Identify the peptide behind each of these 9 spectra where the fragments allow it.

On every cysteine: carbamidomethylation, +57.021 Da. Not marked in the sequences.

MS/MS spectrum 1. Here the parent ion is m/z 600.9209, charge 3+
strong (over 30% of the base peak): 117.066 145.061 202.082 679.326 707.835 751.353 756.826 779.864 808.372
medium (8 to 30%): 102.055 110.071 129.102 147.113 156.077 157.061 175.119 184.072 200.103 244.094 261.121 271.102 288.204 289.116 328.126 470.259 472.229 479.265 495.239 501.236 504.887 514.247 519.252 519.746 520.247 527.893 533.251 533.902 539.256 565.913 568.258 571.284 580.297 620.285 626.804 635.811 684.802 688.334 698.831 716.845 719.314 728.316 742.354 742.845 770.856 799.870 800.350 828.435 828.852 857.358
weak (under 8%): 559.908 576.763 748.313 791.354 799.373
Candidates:
1. SGGSGSESDHTTRSS[Phospho]LR | 0.45
2. SGGSGSESDHTTRS[Phospho]SLR | 0.20
3. SGGSGSESDHTT[Phospho]RSSLR | 0.15
4. SGGSGSESDHT[Phospho]TRSSLR | 0.15
Ion assignments for the leading candidate:
mz,ion
102.055,immonium E
110.071,immonium H
117.066,a2
145.061,b2
175.119,y1
184.072,b3-H2O
202.082,b3
261.121,a4
271.102,b4-H2O
288.204,y2
289.116,b4
328.126,b5-H2O
470.259,y8-H3PO4++
519.252,y8++
568.258,p-H3PO4+++
571.284,y10-H3PO4++
576.763,y9++
620.285,y10++
635.811,y11-H3PO4++
679.326,y12-H3PO4++
684.802,y11++
707.835,y13-H3PO4++
719.314,y12-H2O++
728.316,y12++
748.313,y13-NH3++
751.353,y14-H3PO4++
756.826,y13++
779.864,y15-H3PO4++
799.373,y6
800.350,y14++
808.372,y16-H3PO4++
828.852,y15++
857.358,y16++

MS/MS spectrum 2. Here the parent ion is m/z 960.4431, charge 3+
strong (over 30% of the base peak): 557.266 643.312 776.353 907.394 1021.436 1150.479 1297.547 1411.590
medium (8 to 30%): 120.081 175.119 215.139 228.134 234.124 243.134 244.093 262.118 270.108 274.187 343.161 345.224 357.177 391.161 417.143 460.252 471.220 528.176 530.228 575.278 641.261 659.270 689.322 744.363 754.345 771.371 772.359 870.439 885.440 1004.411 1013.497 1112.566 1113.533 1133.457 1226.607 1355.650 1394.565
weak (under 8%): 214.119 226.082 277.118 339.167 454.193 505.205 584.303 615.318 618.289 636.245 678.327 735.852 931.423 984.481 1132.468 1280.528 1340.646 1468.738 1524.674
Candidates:
1. IEPGDM[Oxidation]LLQVNEINFENMSNDDAVR | 0.95
Ion assignments:
mz,ion
120.081,immonium F
175.119,y1
214.119,internal-VN
215.139,a2
226.082,internal-NE-H2O
228.134,internal-QV
234.124,internal-NF-CO
243.134,b2
244.093,internal-NE
262.118,internal-NF
270.108,internal-PGD
274.187,y2
277.118,internal-FE
339.167,internal-NEI-H2O
343.161,internal-VNE
345.224,y3
357.177,internal-NEI
391.161,internal-NFE
417.143,internal-PGDM[Oxidation]
460.252,y4
471.220,internal-QVNE
505.205,internal-NFEN
530.228,internal-PGDM[Oxidation]L
557.266,y5-H2O
575.278,y5
641.261,b6-H2O
643.312,internal-PGDM[Oxidation]LL
659.270,b6
689.322,y6
744.363,a7
754.345,b7-H2O
772.359,b7
776.353,y7
885.440,b8
907.394,y8
1004.411,y9-NH3
1013.497,b9
1021.436,y9
1112.566,b10
1132.468,y10-H2O
1133.457,y10-NH3
1150.479,y10
1226.607,b11
1280.528,y11-NH3
1297.547,y11
1355.650,b12
1394.565,y12-NH3
1411.590,y12
1468.738,b13
1524.674,y13

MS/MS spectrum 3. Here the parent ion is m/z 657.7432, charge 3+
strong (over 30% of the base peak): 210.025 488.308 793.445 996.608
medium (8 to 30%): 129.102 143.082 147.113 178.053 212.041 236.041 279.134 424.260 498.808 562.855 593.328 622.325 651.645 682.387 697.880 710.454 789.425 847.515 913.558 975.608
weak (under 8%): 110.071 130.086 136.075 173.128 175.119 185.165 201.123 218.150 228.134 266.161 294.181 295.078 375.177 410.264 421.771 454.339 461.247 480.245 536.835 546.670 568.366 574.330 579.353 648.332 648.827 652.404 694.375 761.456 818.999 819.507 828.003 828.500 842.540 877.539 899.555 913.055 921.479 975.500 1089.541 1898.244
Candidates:
1. VLREIVHKPGPITLTVAK | 0.90
Ion assignments:
mz,ion
110.071,immonium H
129.102,y1-H2O
130.086,y1-NH3
147.113,y1
185.165,a2
201.123,y2-NH3
218.150,y2
266.161,internal-HK
421.771,y8++
424.260,b7++
488.308,b8++
498.808,y10++
536.835,b9++
562.855,y11++
579.353,internal-PGPITL
710.454,b6
818.999,b15-H2O++
819.507,b15-H2O++ isotope
828.003,b15++
828.500,b15++ isotope
842.540,y8
847.515,b7
877.539,b16++
899.555,y9
913.055,b17++
913.558,b17++ isotope
975.608,b8
996.608,y10

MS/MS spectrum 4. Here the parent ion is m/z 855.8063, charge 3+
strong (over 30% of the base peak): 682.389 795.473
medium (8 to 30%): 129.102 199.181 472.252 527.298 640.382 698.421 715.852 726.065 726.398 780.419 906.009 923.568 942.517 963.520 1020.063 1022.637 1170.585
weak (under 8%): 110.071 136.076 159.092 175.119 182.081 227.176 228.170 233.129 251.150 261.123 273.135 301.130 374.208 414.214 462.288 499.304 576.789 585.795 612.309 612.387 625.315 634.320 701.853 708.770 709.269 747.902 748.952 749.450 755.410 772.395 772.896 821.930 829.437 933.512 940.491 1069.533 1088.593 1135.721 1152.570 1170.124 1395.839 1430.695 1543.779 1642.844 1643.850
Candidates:
1. IIYHLDGQETPYLVKLPLPAER | 0.99
Ion assignments:
mz,ion
110.071,immonium H
136.076,immonium Y
175.119,y1
199.181,a2
227.176,b2
228.170,internal-VK
233.129,internal-PY-CO
251.150,internal-HL
261.123,internal-PY
273.135,internal-YH-CO
301.130,internal-YH
374.208,internal-PYL
414.214,internal-IYH
462.288,y8++
472.252,y4
499.304,a4
527.298,b4
576.789,b10-H2O++
585.795,b10++
612.387,a5
625.315,b11-H2O++
634.320,b11++
640.382,b5
682.389,y6
698.421,y12++
715.852,b12++
726.065,y19+++
726.398,y19+++ isotope
748.952,y13++
749.450,y13++ isotope
755.410,b6
772.395,b13++
772.896,b13++ isotope
780.419,y20+++
795.473,y7
821.930,b14++
906.009,y16++
923.568,y8
933.512,b16-H2O++
940.491,b8
942.517,b16++
963.520,y17++
1020.063,y18++
1022.637,y9
1069.533,b9
1088.593,y19++
1135.721,y10
1152.570,b10-H2O
1170.124,y20++
1170.585,b10
1395.839,y12
1430.695,b12
1543.779,b13
1642.844,b14
1643.850,b14 isotope

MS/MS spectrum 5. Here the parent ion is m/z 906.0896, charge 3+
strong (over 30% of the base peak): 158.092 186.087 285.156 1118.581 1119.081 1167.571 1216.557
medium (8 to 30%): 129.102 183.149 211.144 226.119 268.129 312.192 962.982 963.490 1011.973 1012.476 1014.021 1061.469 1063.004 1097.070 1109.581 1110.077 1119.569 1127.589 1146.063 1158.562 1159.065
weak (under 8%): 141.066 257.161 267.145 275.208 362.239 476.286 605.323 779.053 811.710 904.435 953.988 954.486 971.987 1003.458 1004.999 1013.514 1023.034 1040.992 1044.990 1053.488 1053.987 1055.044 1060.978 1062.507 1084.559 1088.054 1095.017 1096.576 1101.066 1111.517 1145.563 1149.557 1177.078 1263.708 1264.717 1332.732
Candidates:
1. NAVPITPTLNREQLS[Phospho]TS[Phospho]EENSKK | 0.20
2. NAVPITPTLNREQLS[Phospho]T[Phospho]SEENSKK | 0.15
3. NAVPIT[Phospho]PTLNREQLSTS[Phospho]EENSKK | 0.10
4. NAVPITPT[Phospho]LNREQLSTS[Phospho]EENSKK | 0.10
Ion assignments for the leading candidate:
mz,ion
129.102,y1-H2O
158.092,a2
183.149,internal-PI-CO
186.087,b2
211.144,internal-PI
257.161,a3
267.145,b3-H2O
268.129,b3-NH3
275.208,y2
285.156,b3
312.192,internal-PIT
362.239,y3
476.286,y4
605.323,y5
904.435,y8-H3PO4
1011.973,y17-H3PO4++
1012.476,y17-H3PO4++ isotope
1060.978,y17++
1062.507,y18-H3PO4++
1167.571,y20-H3PO4++
1216.557,y20++

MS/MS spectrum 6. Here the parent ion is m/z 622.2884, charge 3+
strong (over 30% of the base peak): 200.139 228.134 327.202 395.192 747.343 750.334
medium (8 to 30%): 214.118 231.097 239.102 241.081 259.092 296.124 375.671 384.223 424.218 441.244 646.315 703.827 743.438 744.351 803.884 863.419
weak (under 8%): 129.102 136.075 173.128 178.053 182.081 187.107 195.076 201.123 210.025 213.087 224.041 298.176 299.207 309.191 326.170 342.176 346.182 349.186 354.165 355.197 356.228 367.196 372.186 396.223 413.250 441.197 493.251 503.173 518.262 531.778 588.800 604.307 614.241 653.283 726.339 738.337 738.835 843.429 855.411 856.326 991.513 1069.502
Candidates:
1. EEISDDNAKLPCFNGR | 0.99
Ion assignments:
mz,ion
231.097,a2
241.081,b2-H2O
259.092,b2
346.182,y3
354.165,b3-H2O
375.671,y6++
441.197,b4-H2O
493.251,y4
531.778,y9++
588.800,y10++
646.315,y11++
653.283,y5
703.827,y12++
738.337,y13-H2O++
738.835,y13-NH3++
747.343,y13++
750.334,y6
803.884,y14++
856.326,b8-H2O
863.419,y7
991.513,y8

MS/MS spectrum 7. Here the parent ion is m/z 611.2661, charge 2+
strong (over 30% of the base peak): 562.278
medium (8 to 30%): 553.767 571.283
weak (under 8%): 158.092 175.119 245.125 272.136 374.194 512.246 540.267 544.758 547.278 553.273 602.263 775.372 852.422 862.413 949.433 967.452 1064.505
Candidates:
1. RDS[Phospho]LGTYSSR | 0.55
2. RDSLGT[Phospho]YSSR | 0.35
Ion assignments for the leading candidate:
mz,ion
158.092,y1-NH3
175.119,y1
245.125,y2-NH3
272.136,b2
512.246,y4
562.278,p-H3PO4++
602.263,p-H2O++
775.372,b7-H3PO4
852.422,y8-H3PO4
862.413,b8-H3PO4
949.433,b9-H3PO4
967.452,y9-H3PO4

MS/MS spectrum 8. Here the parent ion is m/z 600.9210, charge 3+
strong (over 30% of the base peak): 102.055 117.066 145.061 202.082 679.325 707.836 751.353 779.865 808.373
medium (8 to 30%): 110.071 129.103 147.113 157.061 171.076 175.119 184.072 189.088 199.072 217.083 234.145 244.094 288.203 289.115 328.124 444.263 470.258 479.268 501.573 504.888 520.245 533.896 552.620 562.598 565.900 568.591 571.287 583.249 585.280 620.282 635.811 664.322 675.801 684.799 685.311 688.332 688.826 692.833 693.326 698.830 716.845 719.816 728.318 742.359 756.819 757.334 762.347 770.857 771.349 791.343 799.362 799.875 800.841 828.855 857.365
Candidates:
1. SGGSGSESDHTTRSS[Phospho]LR | 0.40
2. SGGSGSESDHTTRS[Phospho]SLR | 0.20
3. SGGSGSES[Phospho]DHTTRSSLR | 0.20
4. SGGSGSESDHT[Phospho]TRSSLR | 0.10
Ion assignments for the leading candidate:
mz,ion
102.055,immonium E
110.071,immonium H
117.066,a2
145.061,b2
175.119,y1
184.072,b3-H2O
189.088,internal-SE-CO
199.072,internal-SE-H2O
202.082,b3
217.083,internal-SE
288.203,y2
289.115,b4
328.124,b5-H2O
444.263,y4-H3PO4
470.258,y8-H3PO4++
533.896,y14+++
571.287,y10-H3PO4++
620.282,y10++
635.811,y11-H3PO4++
675.801,y11-H2O++
679.325,y12-H3PO4++
684.799,y11++
707.836,y13-H3PO4++
728.318,y12++
751.353,y14-H3PO4++
756.819,y13++
779.865,y15-H3PO4++
791.343,y14-H2O++
808.373,y16-H3PO4++
828.855,y15++
857.365,y16++

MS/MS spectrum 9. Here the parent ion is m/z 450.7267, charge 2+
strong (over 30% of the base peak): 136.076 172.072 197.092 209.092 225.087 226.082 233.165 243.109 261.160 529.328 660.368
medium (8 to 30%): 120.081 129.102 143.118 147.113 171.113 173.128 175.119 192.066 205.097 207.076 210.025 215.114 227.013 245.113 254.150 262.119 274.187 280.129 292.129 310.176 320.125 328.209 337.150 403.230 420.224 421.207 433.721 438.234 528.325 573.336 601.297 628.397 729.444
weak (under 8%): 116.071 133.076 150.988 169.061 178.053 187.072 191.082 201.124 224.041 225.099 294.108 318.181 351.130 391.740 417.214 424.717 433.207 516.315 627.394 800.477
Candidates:
1. EGLYQYK | 0.80
Ion assignments:
mz,ion
129.102,y1-H2O
136.076,immonium Y
147.113,y1
169.061,b2-H2O
187.072,b2
310.176,y2
420.224,y3-H2O
421.207,y3-NH3
438.234,y3
601.297,y4

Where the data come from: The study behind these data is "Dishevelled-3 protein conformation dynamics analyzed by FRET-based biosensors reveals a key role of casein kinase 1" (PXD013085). The sample is from Homo sapiens. enzyme=trypsin. Fragmented using HCD.